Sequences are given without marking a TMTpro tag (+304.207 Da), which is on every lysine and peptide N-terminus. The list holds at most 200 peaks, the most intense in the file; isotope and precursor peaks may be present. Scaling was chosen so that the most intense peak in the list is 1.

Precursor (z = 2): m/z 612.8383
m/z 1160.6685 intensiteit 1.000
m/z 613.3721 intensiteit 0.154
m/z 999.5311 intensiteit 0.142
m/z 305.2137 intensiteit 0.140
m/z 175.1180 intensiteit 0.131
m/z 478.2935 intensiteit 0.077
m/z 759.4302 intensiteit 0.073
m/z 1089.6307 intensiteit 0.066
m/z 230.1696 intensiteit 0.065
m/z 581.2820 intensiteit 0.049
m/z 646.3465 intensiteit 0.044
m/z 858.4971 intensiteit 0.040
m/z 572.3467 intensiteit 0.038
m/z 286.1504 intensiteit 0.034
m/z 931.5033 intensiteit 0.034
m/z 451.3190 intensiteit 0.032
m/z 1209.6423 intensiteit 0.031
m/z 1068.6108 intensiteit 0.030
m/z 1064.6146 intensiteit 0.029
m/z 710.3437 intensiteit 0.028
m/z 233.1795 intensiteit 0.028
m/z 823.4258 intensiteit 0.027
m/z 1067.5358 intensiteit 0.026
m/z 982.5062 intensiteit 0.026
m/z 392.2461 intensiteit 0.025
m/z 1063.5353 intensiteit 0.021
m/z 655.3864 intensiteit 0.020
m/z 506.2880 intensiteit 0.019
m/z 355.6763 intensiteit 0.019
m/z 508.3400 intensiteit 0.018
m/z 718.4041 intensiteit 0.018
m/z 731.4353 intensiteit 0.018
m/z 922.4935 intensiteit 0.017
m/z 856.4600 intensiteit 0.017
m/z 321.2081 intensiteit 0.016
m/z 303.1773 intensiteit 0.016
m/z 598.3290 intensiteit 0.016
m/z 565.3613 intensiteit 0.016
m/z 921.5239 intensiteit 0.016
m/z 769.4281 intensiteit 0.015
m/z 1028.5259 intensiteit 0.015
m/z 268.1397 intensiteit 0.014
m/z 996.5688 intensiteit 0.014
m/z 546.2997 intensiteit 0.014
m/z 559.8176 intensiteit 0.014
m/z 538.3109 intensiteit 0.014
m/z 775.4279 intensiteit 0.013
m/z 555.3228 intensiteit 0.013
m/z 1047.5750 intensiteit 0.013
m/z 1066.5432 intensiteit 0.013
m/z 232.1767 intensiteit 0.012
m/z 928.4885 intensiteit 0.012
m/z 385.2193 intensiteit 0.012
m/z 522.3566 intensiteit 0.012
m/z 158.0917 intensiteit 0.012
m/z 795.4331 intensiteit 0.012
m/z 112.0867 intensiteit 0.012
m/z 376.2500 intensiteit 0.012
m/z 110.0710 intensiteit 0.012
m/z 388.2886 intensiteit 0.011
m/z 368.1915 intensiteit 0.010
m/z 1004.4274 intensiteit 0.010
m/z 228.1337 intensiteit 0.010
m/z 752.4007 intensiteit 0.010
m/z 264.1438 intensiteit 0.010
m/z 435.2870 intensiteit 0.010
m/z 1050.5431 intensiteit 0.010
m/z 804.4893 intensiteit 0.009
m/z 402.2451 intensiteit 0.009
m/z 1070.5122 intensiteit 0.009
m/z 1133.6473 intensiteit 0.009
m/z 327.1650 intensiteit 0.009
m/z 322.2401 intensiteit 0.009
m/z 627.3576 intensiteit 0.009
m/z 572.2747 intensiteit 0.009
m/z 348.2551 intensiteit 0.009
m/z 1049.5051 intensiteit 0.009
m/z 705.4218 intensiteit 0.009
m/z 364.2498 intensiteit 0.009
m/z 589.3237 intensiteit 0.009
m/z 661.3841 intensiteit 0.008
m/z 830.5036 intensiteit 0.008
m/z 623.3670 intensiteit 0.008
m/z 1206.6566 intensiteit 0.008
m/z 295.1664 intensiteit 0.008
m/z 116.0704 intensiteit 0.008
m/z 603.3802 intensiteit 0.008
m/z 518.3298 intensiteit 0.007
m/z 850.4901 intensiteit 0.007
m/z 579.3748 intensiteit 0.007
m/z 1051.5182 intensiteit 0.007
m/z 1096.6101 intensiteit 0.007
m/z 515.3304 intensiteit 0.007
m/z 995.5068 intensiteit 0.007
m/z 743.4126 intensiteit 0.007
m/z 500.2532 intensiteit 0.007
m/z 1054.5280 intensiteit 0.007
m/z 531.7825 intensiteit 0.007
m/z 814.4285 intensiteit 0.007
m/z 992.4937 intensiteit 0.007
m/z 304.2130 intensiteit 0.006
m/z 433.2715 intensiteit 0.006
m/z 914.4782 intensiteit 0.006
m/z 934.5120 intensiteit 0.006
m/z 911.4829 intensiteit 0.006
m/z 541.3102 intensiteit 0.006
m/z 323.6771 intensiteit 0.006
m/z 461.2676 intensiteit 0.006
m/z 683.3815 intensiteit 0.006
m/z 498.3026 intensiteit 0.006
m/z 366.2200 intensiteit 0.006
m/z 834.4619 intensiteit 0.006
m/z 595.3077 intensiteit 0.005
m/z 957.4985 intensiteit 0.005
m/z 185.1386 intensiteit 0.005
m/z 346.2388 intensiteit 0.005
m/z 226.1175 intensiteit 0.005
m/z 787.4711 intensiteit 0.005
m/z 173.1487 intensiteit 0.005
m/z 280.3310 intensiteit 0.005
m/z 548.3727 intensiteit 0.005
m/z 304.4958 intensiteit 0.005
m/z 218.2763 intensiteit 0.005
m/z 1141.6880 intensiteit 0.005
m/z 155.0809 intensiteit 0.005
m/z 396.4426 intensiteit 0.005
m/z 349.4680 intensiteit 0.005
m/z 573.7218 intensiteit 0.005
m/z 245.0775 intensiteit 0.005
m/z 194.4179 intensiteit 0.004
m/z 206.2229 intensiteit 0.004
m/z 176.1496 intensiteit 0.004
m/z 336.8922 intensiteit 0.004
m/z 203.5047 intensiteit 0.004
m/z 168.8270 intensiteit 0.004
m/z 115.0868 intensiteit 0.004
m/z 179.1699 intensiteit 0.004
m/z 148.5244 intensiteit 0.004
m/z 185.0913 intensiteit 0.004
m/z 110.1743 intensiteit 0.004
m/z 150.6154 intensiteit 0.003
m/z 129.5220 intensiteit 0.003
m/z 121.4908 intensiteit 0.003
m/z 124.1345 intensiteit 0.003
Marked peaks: 175.12 [y1+ +R], 303.18 [y2+ +Q], 402.25 [y3+ +V], 515.33 [y4+ +L], 572.35 [y5+ +G], 392.25 [b1+ +S], 506.29 [b2+ +N], 710.34 [b4+ +M[Oxidation]G], 823.43 [b5+ +L], 922.49 [b6+ +V], 1050.54 [b7+ +Q], 158.09 [y1-NH3+], 286.15 [y2-NH3+], 385.22 [y3-NH3+], 498.30 [y4-NH3+], 555.32 [y5-NH3+], 655.39 [y6-CH4SO+], 769.43 [y7-CH4SO+], 589.32 [b3-CH4SO+], 646.35 [b4-CH4SO+], 759.43 [b5-CH4SO+], 858.50 [b6-CH4SO+], 364.25 [a1+], 478.29 [a2+], 795.43 [a5+], 112.09 [immonium R-NH3], 305.21 [whole tag]
Putative peptide: SNM[Oxidation]GLVQR
Estimated confidence: 99%
Modifications: oxidation on M3
Formula: C44[13C]7H90N14[15N]2O16S
Monoisotopic mass: 1223.6617 Da
Precursor error: +0.3 ppm
Matched intensity: 25%
Cleavages seen: 7 of 7
Precursor neutral mass: 1223.662 Da
Residues the ladder does not order: none

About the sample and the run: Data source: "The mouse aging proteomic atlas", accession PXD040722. The analysed material came from Mus musculus. Sample conditions: strain: C57BL/6J; genotype: wild type; mixed in run: ages 6, 15, 24 and 30 months. Proteolytic enzyme: trypsin. Tandem mass spectra were obtained on Orbitrap Fusion Lumos.